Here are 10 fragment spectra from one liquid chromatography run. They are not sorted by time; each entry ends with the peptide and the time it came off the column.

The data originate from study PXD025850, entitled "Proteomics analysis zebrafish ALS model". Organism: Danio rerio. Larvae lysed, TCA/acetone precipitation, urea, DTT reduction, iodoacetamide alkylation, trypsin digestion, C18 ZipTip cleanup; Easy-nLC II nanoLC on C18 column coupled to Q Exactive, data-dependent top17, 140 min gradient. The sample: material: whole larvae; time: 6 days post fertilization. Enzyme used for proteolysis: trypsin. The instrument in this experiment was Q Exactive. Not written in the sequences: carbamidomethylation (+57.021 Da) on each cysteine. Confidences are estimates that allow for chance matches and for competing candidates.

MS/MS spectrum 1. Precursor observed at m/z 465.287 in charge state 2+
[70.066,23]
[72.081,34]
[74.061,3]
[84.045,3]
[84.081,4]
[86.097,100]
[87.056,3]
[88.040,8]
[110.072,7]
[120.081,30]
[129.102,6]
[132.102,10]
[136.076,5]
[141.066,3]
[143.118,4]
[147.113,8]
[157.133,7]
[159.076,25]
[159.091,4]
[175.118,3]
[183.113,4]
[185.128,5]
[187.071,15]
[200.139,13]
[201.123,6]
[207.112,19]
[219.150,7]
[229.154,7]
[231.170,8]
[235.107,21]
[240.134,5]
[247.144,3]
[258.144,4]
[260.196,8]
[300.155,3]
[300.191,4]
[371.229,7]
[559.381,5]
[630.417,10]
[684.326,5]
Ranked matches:
1) DALASVIIK (prob. 0.99)
Matched peaks: 72.081 is V immonium, 84.081 is K-NH3 immonium, 86.097 is L/I immonium, 88.040 is a1, 129.102 is y1-H2O, 147.113 is y1, 157.133 is int. AL-CO, 159.076 is a2, 185.128 is int. AL, 187.071 is b2, 240.134 is int. ASV-H2O, 258.144 is int. ASV, 260.196 is y2, 300.155 is b3, 300.191 is int. SVI, 371.229 is int. LASV, 559.381 is y5, 630.417 is y6
tR = 77.5 min

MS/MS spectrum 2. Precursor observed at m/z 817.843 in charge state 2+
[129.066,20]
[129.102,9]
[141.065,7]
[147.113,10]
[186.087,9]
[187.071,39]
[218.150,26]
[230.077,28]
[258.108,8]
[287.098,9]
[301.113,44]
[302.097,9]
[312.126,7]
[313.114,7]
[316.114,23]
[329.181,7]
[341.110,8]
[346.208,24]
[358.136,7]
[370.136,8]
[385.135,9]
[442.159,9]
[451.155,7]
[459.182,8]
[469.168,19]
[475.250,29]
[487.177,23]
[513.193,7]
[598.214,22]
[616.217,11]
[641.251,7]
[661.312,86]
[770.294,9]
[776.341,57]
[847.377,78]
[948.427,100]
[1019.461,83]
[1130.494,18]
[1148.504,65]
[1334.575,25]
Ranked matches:
1) AGGDGEEATADGEEQAK (prob. 0.99)
Matched peaks: 129.066 is b2, 129.102 is y1-H2O, 147.113 is y1, 186.087 is b3, 187.071 is int. GE, 218.150 is y2, 230.077 is int. GGD, 258.108 is int. EQ, 287.098 is int. GGDG, 301.113 is b4, 302.097 is int. DGE, 316.114 is int. GEE, 329.181 is y3-NH3, 346.208 is y3, 358.136 is b5, 459.182 is a6, 469.168 is b6-H2O, 475.250 is y4, 487.177 is b6, 598.214 is b7-H2O, 616.217 is b7, 661.312 is y6, 770.294 is b9-H2O, 776.341 is y7, 847.377 is y8, 948.427 is y9, 1019.461 is y10, 1130.494 is y11-H2O, 1148.504 is y11, 1334.575 is y13
tR = 34.6 min

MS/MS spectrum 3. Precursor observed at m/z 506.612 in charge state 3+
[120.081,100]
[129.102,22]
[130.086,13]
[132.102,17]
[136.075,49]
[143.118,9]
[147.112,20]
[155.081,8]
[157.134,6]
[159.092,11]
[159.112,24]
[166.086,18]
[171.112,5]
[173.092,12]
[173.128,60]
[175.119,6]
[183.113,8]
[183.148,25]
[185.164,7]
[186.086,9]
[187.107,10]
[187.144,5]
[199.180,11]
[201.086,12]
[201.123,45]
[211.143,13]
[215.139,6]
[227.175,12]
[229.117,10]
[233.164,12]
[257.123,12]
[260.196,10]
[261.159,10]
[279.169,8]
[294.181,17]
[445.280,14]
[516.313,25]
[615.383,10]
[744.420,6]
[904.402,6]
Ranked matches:
1) SLEPIYAEVAGQLK (prob. 0.99)
Matched peaks: 129.102 is y1-H2O, 130.086 is y1-NH3, 136.075 is Y immonium, 147.112 is y1, 173.128 is a2, 183.113 is b2-H2O, 201.123 is b2, 257.123 is int. AGQ, 260.196 is y2, 445.280 is y4, 516.313 is y5, 615.383 is y6, 744.420 is y7
tR = 100.2 min

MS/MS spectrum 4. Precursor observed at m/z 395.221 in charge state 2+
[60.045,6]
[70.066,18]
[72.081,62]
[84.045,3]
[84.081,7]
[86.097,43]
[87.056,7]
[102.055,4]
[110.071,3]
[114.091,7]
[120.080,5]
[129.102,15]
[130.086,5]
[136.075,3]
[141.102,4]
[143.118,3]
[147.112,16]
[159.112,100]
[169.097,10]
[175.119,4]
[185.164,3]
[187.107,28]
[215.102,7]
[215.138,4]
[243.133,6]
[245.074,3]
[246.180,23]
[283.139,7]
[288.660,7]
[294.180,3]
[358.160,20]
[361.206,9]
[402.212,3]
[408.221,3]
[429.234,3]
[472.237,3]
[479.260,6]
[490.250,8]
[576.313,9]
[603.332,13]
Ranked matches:
1) SVIEDVK (prob. 0.99)
Matched peaks: 60.045 is a1, 72.081 is V immonium, 84.045 is E-H2O immonium, 84.081 is K-NH3 immonium, 86.097 is L/I immonium, 102.055 is E immonium, 129.102 is y1-H2O, 130.086 is y1-NH3, 147.112 is y1, 159.112 is a2, 169.097 is b2-H2O, 187.107 is b2, 215.102 is int. DV, 215.138 is int. IE-CO, 243.133 is int. IE, 245.074 is int. ED, 246.180 is y2, 358.160 is int. IED, 361.206 is y3, 429.234 is b4, 472.237 is y4-H2O, 490.250 is y4, 603.332 is y5
tR = 46.6 min

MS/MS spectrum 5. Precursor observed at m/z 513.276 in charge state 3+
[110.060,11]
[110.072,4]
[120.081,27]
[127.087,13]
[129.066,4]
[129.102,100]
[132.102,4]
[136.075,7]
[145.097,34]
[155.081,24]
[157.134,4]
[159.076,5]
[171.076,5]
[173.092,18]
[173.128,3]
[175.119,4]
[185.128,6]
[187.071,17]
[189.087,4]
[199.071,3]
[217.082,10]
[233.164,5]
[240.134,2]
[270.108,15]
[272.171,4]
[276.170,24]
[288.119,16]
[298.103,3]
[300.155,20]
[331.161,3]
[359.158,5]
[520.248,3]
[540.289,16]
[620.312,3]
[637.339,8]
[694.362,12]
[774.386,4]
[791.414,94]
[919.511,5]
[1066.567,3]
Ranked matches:
1) ATDALFKPGPPGNPR (prob. 0.99)
Matched peaks: 120.081 is F immonium, 145.097 is a2, 155.081 is b2-H2O, 157.134 is int. AL-CO, 159.076 is int. DA-CO, 173.092 is b2, 175.119 is y1, 185.128 is int. AL, 187.071 is int. DA, 189.087 is int. TD-CO, 199.071 is int. TD-H2O, 217.082 is int. TD, 270.108 is b3-H2O, 272.171 is y2, 276.170 is int. FK, 288.119 is b3, 300.155 is int. DAL, 331.161 is a4, 359.158 is b4, 520.248 is int. PGPPGN, 540.289 is y5, 620.312 is y6-NH3, 637.339 is y6, 694.362 is y7, 774.386 is y8-NH3, 791.414 is y8, 919.511 is y9, 1066.567 is y10
tR = 61.4 min

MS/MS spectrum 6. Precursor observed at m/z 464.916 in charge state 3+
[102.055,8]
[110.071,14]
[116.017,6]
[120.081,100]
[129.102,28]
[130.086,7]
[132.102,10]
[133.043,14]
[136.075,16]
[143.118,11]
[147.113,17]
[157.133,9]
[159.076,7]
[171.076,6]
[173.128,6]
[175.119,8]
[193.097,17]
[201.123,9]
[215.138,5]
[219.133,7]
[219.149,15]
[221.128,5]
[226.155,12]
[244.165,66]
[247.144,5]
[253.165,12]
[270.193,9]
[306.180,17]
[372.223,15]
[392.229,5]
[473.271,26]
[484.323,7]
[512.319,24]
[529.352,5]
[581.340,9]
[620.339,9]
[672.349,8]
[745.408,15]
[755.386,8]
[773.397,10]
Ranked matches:
1) LRLECTFTGAPK (prob. 0.99)
Matched peaks: 102.055 is E immonium, 120.081 is F immonium, 129.102 is y1-H2O, 130.086 is y1-NH3, 133.043 is C(cam) immonium, 147.113 is y1, 159.076 is int. TG, 226.155 is y2-H2O, 244.165 is y2, 253.165 is b2-NH3, 270.193 is b2, 372.223 is y4, 473.271 is y5, 484.323 is a4, 512.319 is b4, 620.339 is y6, 672.349 is b5, 755.386 is b6-H2O, 773.397 is b6
tR = 68.4 min

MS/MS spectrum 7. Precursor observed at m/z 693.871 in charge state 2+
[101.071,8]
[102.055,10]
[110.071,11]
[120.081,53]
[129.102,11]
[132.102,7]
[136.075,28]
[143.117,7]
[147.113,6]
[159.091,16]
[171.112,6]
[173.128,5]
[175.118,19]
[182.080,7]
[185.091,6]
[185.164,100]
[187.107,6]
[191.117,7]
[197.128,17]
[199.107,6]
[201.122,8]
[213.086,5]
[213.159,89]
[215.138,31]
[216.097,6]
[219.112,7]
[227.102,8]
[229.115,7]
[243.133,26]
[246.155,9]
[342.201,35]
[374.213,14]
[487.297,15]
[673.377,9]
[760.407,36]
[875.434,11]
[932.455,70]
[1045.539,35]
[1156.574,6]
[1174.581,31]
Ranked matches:
1) VLEIGDSWLQAR (prob. 0.99)
Matched peaks: 101.071 is Q immonium, 102.055 is E immonium, 143.117 is int. IG-CO, 159.091 is W immonium, 171.112 is int. IG, 175.118 is y1, 185.164 is a2, 213.159 is b2, 215.138 is int. LE-CO, 243.133 is int. LE, 246.155 is y2, 342.201 is b3, 374.213 is y3, 487.297 is y4, 673.377 is y5, 760.407 is y6, 875.434 is y7, 932.455 is y8, 1045.539 is y9, 1156.574 is y10-H2O, 1174.581 is y10
tR = 95.0 min

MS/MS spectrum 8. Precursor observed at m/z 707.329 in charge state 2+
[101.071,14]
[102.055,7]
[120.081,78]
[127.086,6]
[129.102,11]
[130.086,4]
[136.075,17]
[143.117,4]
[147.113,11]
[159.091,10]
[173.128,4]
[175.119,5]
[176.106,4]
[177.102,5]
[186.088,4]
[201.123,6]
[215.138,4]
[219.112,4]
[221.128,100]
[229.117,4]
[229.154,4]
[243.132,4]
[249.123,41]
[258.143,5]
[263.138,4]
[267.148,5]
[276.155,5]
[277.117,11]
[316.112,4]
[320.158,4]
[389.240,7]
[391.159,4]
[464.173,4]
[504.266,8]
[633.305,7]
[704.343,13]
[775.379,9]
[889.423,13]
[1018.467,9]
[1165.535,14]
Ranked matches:
1) TFFENAAEDLEK (prob. 0.99)
Matched peaks: 102.055 is E immonium, 120.081 is F immonium, 129.102 is y1-H2O, 130.086 is y1-NH3, 147.113 is y1, 186.088 is int. NA, 201.123 is int. DL-CO, 215.138 is int. LE-CO, 221.128 is a2, 229.117 is int. DL, 243.132 is int. LE, 249.123 is b2, 258.143 is y2-H2O, 276.155 is y2, 277.117 is int. FE, 316.112 is int. AED, 389.240 is y3, 391.159 is int. FEN, 504.266 is y4, 633.305 is y5, 704.343 is y6, 775.379 is y7, 889.423 is y8, 1018.467 is y9, 1165.535 is y10
tR = 88.9 min

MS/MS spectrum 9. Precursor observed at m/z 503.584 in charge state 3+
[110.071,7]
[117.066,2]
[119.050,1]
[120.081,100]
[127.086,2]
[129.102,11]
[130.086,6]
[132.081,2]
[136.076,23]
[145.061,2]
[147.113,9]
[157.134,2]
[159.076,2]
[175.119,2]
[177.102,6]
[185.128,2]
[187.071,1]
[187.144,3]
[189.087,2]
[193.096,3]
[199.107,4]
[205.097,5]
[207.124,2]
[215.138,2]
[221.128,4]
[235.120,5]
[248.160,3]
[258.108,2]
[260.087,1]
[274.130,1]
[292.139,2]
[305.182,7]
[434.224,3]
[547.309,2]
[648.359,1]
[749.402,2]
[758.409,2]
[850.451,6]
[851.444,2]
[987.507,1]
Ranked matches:
1) FGYGPHTTTIEGTK (prob. 0.99)
Matched peaks: 110.071 is H immonium, 120.081 is F immonium, 129.102 is y1-H2O, 130.086 is y1-NH3, 136.076 is Y immonium, 147.113 is y1, 159.076 is int. GT, 177.102 is a2, 187.071 is int. EG, 187.144 is int. TI-CO, 205.097 is b2, 207.124 is int. PH-CO, 215.138 is int. TI, 235.120 is int. PH, 248.160 is y2, 292.139 is int. GPH, 305.182 is y3, 434.224 is y4, 547.309 is y5, 648.359 is y6, 749.402 is y7, 850.451 is y8, 987.507 is y9
tR = 57.1 min

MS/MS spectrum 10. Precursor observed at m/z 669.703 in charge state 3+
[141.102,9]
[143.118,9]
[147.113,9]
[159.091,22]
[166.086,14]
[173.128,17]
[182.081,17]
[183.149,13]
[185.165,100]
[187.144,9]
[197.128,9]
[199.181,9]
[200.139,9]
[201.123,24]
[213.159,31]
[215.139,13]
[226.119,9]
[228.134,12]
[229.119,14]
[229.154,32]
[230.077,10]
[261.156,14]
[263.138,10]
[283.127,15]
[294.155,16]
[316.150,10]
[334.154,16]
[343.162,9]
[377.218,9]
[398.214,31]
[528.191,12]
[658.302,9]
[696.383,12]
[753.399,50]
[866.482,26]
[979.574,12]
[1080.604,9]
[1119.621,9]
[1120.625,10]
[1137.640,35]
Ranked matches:
1) VLSDLDNIGTLLGGQIHNK (prob. 0.99)
Matched peaks: 147.113 is y1, 173.128 is int. LS-CO, 185.165 is a2, 187.144 is int. TL-CO, 197.128 is int. TL-H2O, 200.139 is int. NI-CO, 201.123 is int. LS, 213.159 is b2, 215.139 is int. TL, 228.134 is int. NI, 229.119 is int. DL, 230.077 is int. DN, 261.156 is y2, 316.150 is int. LSD, 343.162 is int. LDN, 398.214 is y3, 696.383 is y6, 753.399 is y7, 866.482 is y8, 979.574 is y9, 1080.604 is y10, 1119.621 is y11-H2O, 1120.625 is y11-NH3, 1137.640 is y11
tR = 104.5 min